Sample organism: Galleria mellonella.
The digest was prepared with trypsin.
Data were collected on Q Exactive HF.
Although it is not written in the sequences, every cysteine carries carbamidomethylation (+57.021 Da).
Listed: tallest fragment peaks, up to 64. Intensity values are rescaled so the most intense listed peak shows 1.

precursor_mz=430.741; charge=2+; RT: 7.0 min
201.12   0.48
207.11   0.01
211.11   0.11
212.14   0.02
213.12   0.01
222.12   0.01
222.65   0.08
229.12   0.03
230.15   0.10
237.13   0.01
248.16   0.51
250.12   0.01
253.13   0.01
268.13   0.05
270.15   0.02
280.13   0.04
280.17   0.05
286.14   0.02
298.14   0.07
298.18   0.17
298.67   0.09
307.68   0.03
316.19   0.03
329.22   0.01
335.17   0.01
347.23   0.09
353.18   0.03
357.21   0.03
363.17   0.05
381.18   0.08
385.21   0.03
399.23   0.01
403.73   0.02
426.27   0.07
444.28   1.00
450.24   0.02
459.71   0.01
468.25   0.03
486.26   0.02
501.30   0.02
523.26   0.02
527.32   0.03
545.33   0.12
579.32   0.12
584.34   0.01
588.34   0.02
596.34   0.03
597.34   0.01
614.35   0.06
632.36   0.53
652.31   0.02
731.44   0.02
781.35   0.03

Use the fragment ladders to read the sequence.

The neutral mass calculated from the precursor m/z 430.741 and charge 2+ is 859.467 Da.

y series, C-terminal end first, starting from the mass of water plus a proton (19.018):
y2 248.16: +229.14 = perhaps K + T (order unknown)
y3 347.23: +99.07 = V
y4 444.28: +97.05 = P
y5 545.33: +101.05 = T
y6 632.36: +87.03 = S
y7 731.44: +99.08 = V
Last y ion to MH+: 129.03 = E

What the steps support is EVSTPV<gap 229.14>; they leave the rest open.

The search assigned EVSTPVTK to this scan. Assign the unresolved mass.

Gap 229.14 -> TK (229.143)
The peptide's calculated mass is 859.465 Da.

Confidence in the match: 0.99
Labelled peaks:
- y4, 444.28
- y6, 632.36
- y2, 248.16
- a2, 201.12
- int(TPV), 298.18
- y5, 545.33
- b2-H2O, 211.11
- y2-H2O, 230.15
- y3, 347.23
- y4^2+, 222.65
- y4-H2O, 426.27
- b3-H2O, 298.14
- y6-H2O, 614.35
- int(STP-H2O), 268.13
- int(TPV-H2O), 280.17
- b2, 229.12
- y6-H2O^2+, 307.68
- y5-H2O, 527.32
- int(VSTP), 385.21
- y7-H2O^2+, 357.21
- int(STP), 286.14
- y7, 731.44
- y3-H2O, 329.22
- int(TPVT), 399.23